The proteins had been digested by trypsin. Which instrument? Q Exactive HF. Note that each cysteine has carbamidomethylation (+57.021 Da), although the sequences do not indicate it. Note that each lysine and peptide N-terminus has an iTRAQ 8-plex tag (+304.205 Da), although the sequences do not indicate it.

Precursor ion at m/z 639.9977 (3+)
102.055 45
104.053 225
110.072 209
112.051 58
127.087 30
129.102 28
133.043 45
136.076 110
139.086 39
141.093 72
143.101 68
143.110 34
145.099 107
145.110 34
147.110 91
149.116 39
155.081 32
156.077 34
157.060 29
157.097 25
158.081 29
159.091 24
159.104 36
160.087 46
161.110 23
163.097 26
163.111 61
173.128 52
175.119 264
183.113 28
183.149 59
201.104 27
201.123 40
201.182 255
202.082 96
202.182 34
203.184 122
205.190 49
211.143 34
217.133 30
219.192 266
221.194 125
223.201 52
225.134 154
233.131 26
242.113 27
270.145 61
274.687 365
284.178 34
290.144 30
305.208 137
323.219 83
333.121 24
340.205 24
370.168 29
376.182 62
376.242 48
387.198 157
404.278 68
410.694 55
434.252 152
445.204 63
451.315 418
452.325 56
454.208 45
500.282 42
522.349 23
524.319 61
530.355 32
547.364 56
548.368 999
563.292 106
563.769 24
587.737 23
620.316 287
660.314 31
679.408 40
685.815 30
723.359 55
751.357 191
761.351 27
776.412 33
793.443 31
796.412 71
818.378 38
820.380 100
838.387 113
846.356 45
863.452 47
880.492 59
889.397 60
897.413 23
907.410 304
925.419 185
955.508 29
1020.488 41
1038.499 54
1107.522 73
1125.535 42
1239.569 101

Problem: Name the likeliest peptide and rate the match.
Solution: EEGMSSISNMPK
How sure: 0.99

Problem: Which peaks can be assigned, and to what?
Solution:
* 102.055 = imm(E)
* 104.053 = imm(M)
* 173.128 = internal-SI-CO
* 183.113 = internal-SI-H2O
* 201.123 = internal-SI
* 202.082 = internal-SN
* 274.687 = y2(2+)
* 305.208 = whole tag
* 333.121 = internal-SNM
* 340.205 = y3(2+)
* 434.252 = b1
* 451.315 = y1
* 530.355 = y2-H2O
* 548.368 = y2
* 563.292 = b2
* 620.316 = b3
* 679.408 = y3
* 723.359 = a4
* 751.357 = b4
* 776.412 = y4-NH3
* 793.443 = y4
* 820.380 = b5-H2O
* 838.387 = b5
* 863.452 = y5-NH3
* 880.492 = y5
* 907.410 = b6-H2O
* 925.419 = b6
* 1020.488 = b7-H2O
* 1038.499 = b7
* 1107.522 = b8-H2O
* 1125.535 = b8
* 1239.569 = b9

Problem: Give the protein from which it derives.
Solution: Aminopeptidase (C7M84_014558, A0A423ST31), residues 259 to 270.

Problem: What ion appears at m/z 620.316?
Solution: m/z 620.316, ion b3, the first 3 residues (EEG), charge 1+.